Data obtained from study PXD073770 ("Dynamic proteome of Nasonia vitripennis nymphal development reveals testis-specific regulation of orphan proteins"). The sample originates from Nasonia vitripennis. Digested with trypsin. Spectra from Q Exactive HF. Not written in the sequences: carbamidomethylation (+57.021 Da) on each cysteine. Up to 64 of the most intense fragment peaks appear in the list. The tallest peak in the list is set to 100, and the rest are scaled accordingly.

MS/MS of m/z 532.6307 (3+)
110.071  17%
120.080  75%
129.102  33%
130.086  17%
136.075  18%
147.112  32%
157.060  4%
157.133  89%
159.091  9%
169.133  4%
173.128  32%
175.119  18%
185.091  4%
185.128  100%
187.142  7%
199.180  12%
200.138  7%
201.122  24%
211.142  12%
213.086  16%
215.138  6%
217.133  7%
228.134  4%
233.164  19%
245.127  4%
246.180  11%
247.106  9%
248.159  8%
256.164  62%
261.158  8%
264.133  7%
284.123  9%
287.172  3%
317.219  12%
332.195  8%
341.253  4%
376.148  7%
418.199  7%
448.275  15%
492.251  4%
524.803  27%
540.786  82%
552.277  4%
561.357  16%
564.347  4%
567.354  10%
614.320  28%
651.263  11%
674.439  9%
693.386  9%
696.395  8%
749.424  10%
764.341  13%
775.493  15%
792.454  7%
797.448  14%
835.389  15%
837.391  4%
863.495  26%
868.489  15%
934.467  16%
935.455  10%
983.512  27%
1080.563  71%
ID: LAALFPDATEHIAVK
Reliability: 0.99
Precursor error: -1.0 ppm
Matched intensity: 65%
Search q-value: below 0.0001
Order not fixed by the main ion series: L1-A2, H11-I12
What each peak is: 110.07 immonium H | 120.08 immonium F | 129.10 y1-H2O+ | 130.09 y1-NH3+ | 147.11 y1+ | 157.13 a2+ | 185.09 internal PD-CO | 185.13 b2+ | 213.09 internal PD | 217.13 internal FP-CO | 233.16 internal LF-CO | 245.13 internal FP | 246.18 y2+ | 256.16 b3+ | 261.16 internal LF | 284.12 internal PDA | 317.22 y3+ | 332.20 internal ALF | 540.79 y10++ | 567.35 y5+ | 614.32 y11++ | 696.40 y6+ | 797.45 y7+ | 868.49 y8+ | 983.51 y9+ | 1080.56 y10+